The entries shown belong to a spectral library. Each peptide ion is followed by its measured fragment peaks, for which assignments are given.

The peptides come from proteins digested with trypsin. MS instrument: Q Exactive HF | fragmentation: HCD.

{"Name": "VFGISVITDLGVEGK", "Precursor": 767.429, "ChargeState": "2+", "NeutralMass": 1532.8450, "moz": [120.081, 129.102, 130.065, 130.086, 133.043, 136.076, 141.102, 143.118, 147.113, 157.134, 159.092, 162.022, 171.113, 173.128, 175.119, 179.048, 183.149, 185.128, 185.164, 187.107, 197.128, 199.180, 200.139, 201.124, 204.134, 205.097, 211.144, 213.087, 214.119, 215.140, 219.149, 228.135, 233.129, 240.135, 247.144, 258.145, 261.124, 272.176, 282.182, 304.166, 313.188, 315.170, 333.178, 339.205, 342.111, 371.189, 373.188, 387.199, 389.256, 472.255, 486.264, 489.269, 602.361, 686.366, 717.384, 734.332, 818.427, 847.421, 931.510, 1030.573, 1088.600, 1117.610, 1121.566, 1287.710], "ab": [100, 37, 7, 10, 12, 93, 9, 19, 19, 20, 21, 7, 10, 9, 20, 47, 15, 11, 7, 15, 8, 10, 9, 12, 12, 10, 10, 9, 12, 8, 53, 8, 31, 8, 38, 8, 10, 7, 7, 68, 8, 9, 11, 7, 23, 7, 7, 8, 14, 8, 9, 20, 19, 8, 13, 8, 32, 7, 33, 15, 21, 44, 10, 18], "annotation": ["imm F", "y1-H2O", "", "y1-NH3", "", "", "", "int(GI-CO)", "y1", "", "", "", "int(GI)", "int(IS-CO)", "", "", "", "", "", "y2-NH3", "int(IT-H2O)", "", "", "int(IS)", "y2", "int(FG)", "", "", "", "int(IT)", "a2", "", "", "int(GIS-H2O)", "b2", "int(GIS)", "", "", "", "b3", "", "y3-H2O", "y3", "", "", "", "", "", "", "", "", "y5", "", "", "y7", "", "y8", "", "y9", "y10", "", "y11", "", "y13"]}
Match probability: 99%

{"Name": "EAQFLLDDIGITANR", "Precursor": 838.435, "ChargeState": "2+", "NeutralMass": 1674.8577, "moz": [120.081, 129.066, 129.102, 136.076, 147.113, 155.082, 173.092, 175.119, 183.077, 183.149, 187.144, 200.103, 201.087, 215.140, 231.114, 233.165, 243.135, 244.166, 248.140, 261.160, 268.166, 276.135, 283.141, 289.162, 311.136, 329.146, 347.172, 360.200, 372.193, 389.220, 390.205, 397.210, 413.182, 430.209, 448.221, 458.204, 461.248, 476.214, 514.272, 544.280, 561.307, 571.290, 573.338, 589.300, 610.394, 631.353, 736.401, 744.438, 847.468, 859.466, 883.468, 884.473, 974.492, 998.495, 999.497, 1087.575, 1113.521, 1114.525, 1134.705, 1200.662, 1260.591, 1261.594, 1347.727, 1390.637], "ab": [39, 14, 15, 23, 11, 15, 19, 26, 22, 5, 7, 22, 8, 10, 10, 11, 15, 6, 10, 15, 17, 13, 6, 8, 77, 57, 8, 10, 8, 8, 6, 11, 6, 10, 9, 26, 38, 21, 6, 8, 6, 10, 24, 12, 22, 57, 9, 54, 5, 45, 10, 12, 79, 7, 11, 100, 10, 18, 7, 51, 8, 22, 35, 16], "annotation": ["imm F", "", "", "", "", "", "a2", "y1", "b2-H2O", "", "int(IT-CO)", "int(AQ)", "b2", "int(IT)", "", "int(FL-CO)", "", "", "int(QF-CO)", "int(FL)", "", "int(QF)", "", "y2", "b3-H2O", "b3", "int(AQF)", "y3", "", "int(QFL)", "", "", "", "", "a4", "b4-H2O", "y4", "b4", "", "", "a5", "b5-H2O", "", "b5", "", "y6", "", "y7", "", "y8", "", "", "y9", "", "", "y10", "", "", "", "y11", "", "", "y12", ""]}
Match probability: 99%

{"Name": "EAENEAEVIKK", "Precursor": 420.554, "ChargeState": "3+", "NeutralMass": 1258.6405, "moz": [120.081, 129.066, 129.102, 130.050, 130.086, 136.075, 145.097, 147.044, 147.113, 155.081, 157.061, 158.092, 159.077, 159.112, 173.092, 173.128, 175.119, 181.060, 183.076, 183.112, 185.092, 185.165, 199.071, 201.087, 201.123, 211.106, 212.101, 216.098, 217.080, 226.083, 226.119, 226.155, 229.117, 230.151, 242.186, 244.094, 244.130, 249.160, 257.197, 272.172, 275.208, 294.149, 303.177, 323.208, 388.293, 422.199, 430.232, 431.279, 469.313, 487.363, 489.230, 499.299, 553.227, 554.310, 555.202, 588.297, 597.420, 598.407, 616.400, 638.374, 639.393, 652.297, 687.439, 822.515], "ab": [15, 2, 94, 6, 16, 100, 3, 3, 23, 35, 3, 3, 3, 8, 12, 7, 20, 3, 12, 9, 3, 4, 5, 9, 7, 3, 3, 3, 3, 5, 9, 3, 4, 6, 5, 5, 4, 19, 3, 11, 11, 8, 4, 5, 5, 3, 3, 5, 9, 5, 7, 6, 8, 3, 3, 5, 3, 3, 5, 4, 4, 5, 5, 5], "annotation": ["", "", "y1-H2O", "", "y1-NH3", "", "", "", "y1", "", "", "", "", "", "a2", "", "", "", "b2-H2O", "", "", "", "", "b2", "", "", "", "", "", "", "", "", "", "", "", "", "", "", "y2-H2O", "", "y2", "", "", "", "y3", "", "", "", "", "y4", "", "", "", "", "b5-H2O", "", "", "", "y5", "", "", "", "y6", ""]}
Match probability: 99%

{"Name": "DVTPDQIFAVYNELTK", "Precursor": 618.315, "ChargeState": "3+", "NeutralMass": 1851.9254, "moz": [120.081, 127.086, 129.102, 130.086, 136.075, 141.102, 143.118, 147.113, 157.134, 159.092, 169.097, 169.134, 171.113, 175.119, 183.149, 185.128, 186.124, 187.108, 191.118, 197.129, 199.108, 199.180, 201.123, 213.087, 214.118, 215.102, 215.139, 219.114, 227.103, 230.114, 243.134, 244.093, 244.165, 248.161, 258.145, 278.113, 316.153, 324.156, 341.146, 361.245, 362.201, 407.154, 442.194, 454.229, 463.187, 470.260, 548.355, 555.277, 567.313, 604.329, 656.290, 676.292, 678.344, 696.363, 767.394, 769.385, 789.377, 809.439, 866.457, 880.476, 937.503, 951.513, 1064.595, 1084.569], "ab": [100, 8, 16, 6, 29, 6, 9, 13, 7, 4, 9, 4, 6, 5, 5, 7, 35, 72, 5, 5, 5, 4, 9, 8, 11, 24, 6, 7, 4, 9, 4, 8, 14, 9, 4, 4, 6, 12, 28, 4, 6, 7, 7, 5, 4, 5, 6, 5, 37, 9, 4, 8, 4, 4, 16, 5, 6, 4, 8, 4, 10, 5, 4, 8], "annotation": ["imm F", "", "y1-H2O", "y1-NH3", "imm Y", "", "int(AV-CO)", "y1", "", "", "", "", "int(AV)", "", "", "", "", "a2", "int(FA-CO)", "int(LT-H2O)", "int(TP)", "", "int(VT)", "int(PD)", "", "b2", "int(LT)", "int(FA)", "", "", "int(EL)", "int(DQ)", "", "y2", "", "int(YN)", "b3", "", "int(PDQ)", "y3", "", "int(YNE)", "int(TPDQ)", "int(PDQI)", "", "", "", "", "", "y5", "b6", "", "", "", "y6", "", "", "", "y7", "", "y8", "", "", "y9"]}
Match probability: 99%